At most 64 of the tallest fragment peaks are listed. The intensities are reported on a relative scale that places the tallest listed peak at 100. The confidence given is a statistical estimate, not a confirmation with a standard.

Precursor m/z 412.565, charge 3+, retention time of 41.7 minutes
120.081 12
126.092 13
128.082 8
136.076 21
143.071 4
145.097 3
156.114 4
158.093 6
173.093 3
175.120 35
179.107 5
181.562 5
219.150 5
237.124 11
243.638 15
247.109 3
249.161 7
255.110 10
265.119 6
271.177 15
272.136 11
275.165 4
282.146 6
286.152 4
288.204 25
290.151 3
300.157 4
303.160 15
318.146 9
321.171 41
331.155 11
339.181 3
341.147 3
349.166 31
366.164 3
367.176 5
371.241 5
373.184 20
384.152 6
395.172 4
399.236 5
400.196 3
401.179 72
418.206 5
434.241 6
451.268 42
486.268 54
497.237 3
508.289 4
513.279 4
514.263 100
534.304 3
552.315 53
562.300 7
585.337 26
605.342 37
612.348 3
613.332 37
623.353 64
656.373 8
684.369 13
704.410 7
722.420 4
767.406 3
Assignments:
* 175.120 = y1
* 288.204 = y2
* 451.268 = y3
* 552.315 = y4
* 623.353 = y5
* 722.420 = y6
* 272.136 = b2
* 401.179 = b3
* 514.263 = b4
* 613.332 = b5
* 684.369 = b6
* 158.093 = y1-NH3
* 271.177 = y2-NH3
* 434.241 = y3-NH3
* 534.304 = y4-H2O
* 605.342 = y5-H2O
* 704.410 = y6-H2O
* 255.110 = b2-NH3
* 384.152 = b3-NH3
* 497.237 = b4-NH3
* 767.406 = b7-H2O
* 373.184 = a3
* 486.268 = a4
* 585.337 = a5
* 656.373 = a6
* 145.097 = internal AT-CO
* 173.093 = internal AT
* 237.124 = internal TY-CO
* 247.109 = internal TY-H2O
* 265.119 = internal TY
* 286.152 = internal RE
* 399.236 = internal REI
* 136.076 = Y immonium
Proposed sequence: DREIVATYLR
Confidence in the match: very strong
Formula: C54H90N16O17
Theoretical neutral mass: 1234.6670 Da
Matched intensity: 74%
Bond coverage: 8 of 9
From protein: Alanine/arginine aminopeptidase (AAP1, P37898)
Neutral mass: 1234.673 Da

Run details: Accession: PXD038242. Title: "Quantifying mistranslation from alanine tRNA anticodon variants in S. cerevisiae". The biological material was derived from Saccharomyces cerevisiae. Conditions of this sample: material: cells; medium: medium lacking leucine and uracil. Digestion was done with trypsin. Acquisition: HCD on Orbitrap Eclipse.